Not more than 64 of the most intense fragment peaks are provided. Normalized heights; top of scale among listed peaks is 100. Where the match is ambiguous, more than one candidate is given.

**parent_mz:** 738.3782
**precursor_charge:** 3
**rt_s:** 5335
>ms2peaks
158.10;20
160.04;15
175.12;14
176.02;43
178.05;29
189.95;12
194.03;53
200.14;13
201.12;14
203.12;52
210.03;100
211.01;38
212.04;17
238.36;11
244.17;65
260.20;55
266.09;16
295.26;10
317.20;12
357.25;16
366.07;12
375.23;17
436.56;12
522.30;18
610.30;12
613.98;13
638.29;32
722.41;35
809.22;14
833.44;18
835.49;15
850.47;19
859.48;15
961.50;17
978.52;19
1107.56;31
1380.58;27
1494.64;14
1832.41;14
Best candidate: ADGKEHPSTLAQQQSLFDIK (prob. 0.90)
Modifications: none
Formula: C96H153N27O33
Share of listed intensity explained: 27%
Bond coverage: 8 of 19
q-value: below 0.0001
Taxon: Leishmania tarentolae
Observed mass: 2212.113 Da
Order not shown by the fragments: A1-H6, P7-A11, S15-L16, I19-K20
Explained peaks:
| m/z | ion |
|---|---|
| 260.20 | y2+ |
| 375.23 | y3+ |
| 522.30 | y4+ |
| 722.41 | y6+ |
| 850.47 | y7+ |
| 978.52 | y8+ |
| 638.29 | b6+ |
| 1107.56 | b11+ |
| 833.44 | y7-NH3+ |
| 961.50 | y8-NH3+ |

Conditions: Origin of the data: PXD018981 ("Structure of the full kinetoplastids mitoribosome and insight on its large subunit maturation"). Species in the dataset: Leishmania tarentolae and Trypanosoma cruzi cruzi. Cleavage enzyme: trypsin. For these measurements the instrument was Q Exactive and fragmentation was done by HCD.